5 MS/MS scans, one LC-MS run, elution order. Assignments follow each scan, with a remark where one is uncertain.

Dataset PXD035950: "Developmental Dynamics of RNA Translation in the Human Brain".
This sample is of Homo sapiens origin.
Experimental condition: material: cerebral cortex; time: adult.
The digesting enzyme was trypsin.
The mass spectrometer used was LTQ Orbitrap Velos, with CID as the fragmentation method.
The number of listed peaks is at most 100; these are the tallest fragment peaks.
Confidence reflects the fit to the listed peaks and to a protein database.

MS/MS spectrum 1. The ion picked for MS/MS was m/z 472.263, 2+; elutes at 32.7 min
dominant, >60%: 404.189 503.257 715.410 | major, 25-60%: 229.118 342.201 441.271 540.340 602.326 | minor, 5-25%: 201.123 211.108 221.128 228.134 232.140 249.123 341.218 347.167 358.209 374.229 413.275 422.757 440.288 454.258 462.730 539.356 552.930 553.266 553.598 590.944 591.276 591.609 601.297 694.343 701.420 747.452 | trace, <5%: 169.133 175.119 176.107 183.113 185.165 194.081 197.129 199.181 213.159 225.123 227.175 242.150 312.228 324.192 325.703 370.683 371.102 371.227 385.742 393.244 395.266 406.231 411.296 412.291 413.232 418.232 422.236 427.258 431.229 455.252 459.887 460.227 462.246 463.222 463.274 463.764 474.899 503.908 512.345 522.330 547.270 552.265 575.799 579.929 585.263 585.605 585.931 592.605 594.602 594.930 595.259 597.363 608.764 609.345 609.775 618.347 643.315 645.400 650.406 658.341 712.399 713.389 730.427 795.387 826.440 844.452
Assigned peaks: 175.119 y1; 185.165 int(LV-28); 201.123 a2; 211.108 b2-18; 213.159 int(LV); 229.118 b2; 232.140 y2; 312.228 int(LVV); 324.192 b3-18; 342.201 b3; 347.167 y3; 358.209 y7^2; 404.189 y4; 413.275 a4; 441.271 b4; 503.257 y5; 512.345 a5; 522.330 b5-18; 540.340 b5; 597.363 b6; 602.326 y6; 715.410 y7; 826.440 y8-18; 844.452 y8
Match: VQ[Deamidated]LVVGDGR
Assignment confidence: very strong, 98%
Order not fixed by the main ion series: none

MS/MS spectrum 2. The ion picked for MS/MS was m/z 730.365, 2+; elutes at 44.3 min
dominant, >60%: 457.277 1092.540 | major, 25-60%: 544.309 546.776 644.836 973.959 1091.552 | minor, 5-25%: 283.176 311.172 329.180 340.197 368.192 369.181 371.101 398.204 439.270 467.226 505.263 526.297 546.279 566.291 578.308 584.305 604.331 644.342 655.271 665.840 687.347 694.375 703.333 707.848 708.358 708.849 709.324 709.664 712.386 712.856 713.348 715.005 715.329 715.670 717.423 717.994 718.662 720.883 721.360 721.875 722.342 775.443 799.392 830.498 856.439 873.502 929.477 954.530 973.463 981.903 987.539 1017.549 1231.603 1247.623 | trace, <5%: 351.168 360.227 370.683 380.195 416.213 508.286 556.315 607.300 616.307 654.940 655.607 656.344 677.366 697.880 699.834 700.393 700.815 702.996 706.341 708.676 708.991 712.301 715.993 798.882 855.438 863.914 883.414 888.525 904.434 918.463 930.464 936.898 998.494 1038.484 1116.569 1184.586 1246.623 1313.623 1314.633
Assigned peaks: 311.172 int(NPV); 340.197 a4; 351.168 b4-17; 368.192 b4; 546.776 y8^2; 644.836 y10^2; 721.360 prec-18^2; 722.342 b7; 998.494 b9; 1092.540 y8; 1184.586 b10; 1313.623 b11; 1314.633 b11 isotope
Match: GNPVPQQ[Deamidated]YLWEK
Assignment confidence: weak, 45%
Other candidates: GNPVPQ[Deamidated]QYLWEK [very weak, 30%]; GN[Deamidated]PVPQQYLWEK [very weak, 15%]
Localization is not certain.

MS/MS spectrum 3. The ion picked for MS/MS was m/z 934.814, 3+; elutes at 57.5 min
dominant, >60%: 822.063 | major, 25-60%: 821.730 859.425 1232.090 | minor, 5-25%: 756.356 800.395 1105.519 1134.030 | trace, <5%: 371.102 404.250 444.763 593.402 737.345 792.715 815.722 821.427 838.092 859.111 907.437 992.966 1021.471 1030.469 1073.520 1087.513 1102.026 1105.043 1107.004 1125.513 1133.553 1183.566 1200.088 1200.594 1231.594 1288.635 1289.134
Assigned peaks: 404.250 y4; 444.763 y8^2; 593.402 b6; 821.730 y23^3; 822.063 y23^3 isotope; 859.425 y24^3; 907.437 y15^2; 992.966 y17^2; 1021.471 y18^2; 1073.520 y20-64^2; 1102.026 y21-64^2; 1105.519 y20^2; 1125.513 y21-17^2; 1134.030 y21^2; 1183.566 y22^2; 1200.088 b22^2; 1200.594 b22^2 isotope; 1232.090 y23^2; 1288.635 y24^2; 1289.134 y24^2 isotope
Match: LILPVGPAGGNQ[Deamidated]M[Oxidation]LEQ[Deamidated]YDKLQDGSIK
Assignment confidence: weak, 40%
Other candidates: LILPVGPAGGN[Deamidated]Q[Deamidated]M[Oxidation]LEQYDKLQDGSIK [very weak, 15%]; LILPVGPAGGN[Deamidated]QM[Oxidation]LEQ[Deamidated]YDKLQDGSIK [very weak, 15%]; LILPVGPAGGNQ[Deamidated]M[Oxidation]LEQYDKLQ[Deamidated]DGSIK [very weak, 10%]
Localization is not certain.

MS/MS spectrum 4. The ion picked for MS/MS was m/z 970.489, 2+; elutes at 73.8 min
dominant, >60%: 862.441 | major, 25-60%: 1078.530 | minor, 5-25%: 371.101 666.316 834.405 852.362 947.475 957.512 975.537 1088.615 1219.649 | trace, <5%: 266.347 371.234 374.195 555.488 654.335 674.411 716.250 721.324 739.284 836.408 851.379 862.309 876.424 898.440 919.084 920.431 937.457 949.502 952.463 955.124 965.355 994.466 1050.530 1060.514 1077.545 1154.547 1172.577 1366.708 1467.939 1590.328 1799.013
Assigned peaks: 666.316 y6; 721.324 b6; 852.362 b7; 862.441 y8; 957.512 y9-18; 975.537 y9; 1050.530 a9; 1060.514 b9-18; 1078.530 b9; 1088.615 y10; 1219.649 y11; 1366.708 y12
Match: LAMQ[Deamidated]EFMILPVGAESFR
Assignment confidence: strong, 85%
Order not fixed by the main ion series: L1-E5, P10-V11, G12-R17

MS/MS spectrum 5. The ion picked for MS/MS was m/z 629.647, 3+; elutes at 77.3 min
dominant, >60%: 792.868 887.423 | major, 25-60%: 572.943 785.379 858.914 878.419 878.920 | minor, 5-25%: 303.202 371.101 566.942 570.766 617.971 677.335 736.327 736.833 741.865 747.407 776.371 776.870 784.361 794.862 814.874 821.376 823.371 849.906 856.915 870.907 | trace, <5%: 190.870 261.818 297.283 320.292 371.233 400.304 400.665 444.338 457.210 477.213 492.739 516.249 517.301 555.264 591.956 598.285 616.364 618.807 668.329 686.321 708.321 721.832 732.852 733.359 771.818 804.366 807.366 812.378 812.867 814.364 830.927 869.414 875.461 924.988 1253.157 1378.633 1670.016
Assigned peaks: 303.202 y3; 516.249 b5-18; 517.301 y5; 572.943 y15^3; 591.956 y16^3; 616.364 y6; 618.807 y11-18^2; 668.329 y12-18^2; 677.335 y12^2; 732.852 y13-18^2; 733.359 y13-17^2; 741.865 y13^2; 747.407 y7; 776.371 y14-18^2; 776.870 y14-17^2; 785.379 y14^2; 849.906 y15-18^2; 858.914 y15^2; 875.461 y8; 878.419 y16-18^2; 878.920 y16-17^2; 887.423 y16^2
Match: LGFSEVELVQMVVDGVK with a calcium ion in place of two protons (+37.947 Da) (unlocalised)
Assignment confidence: strong, 90%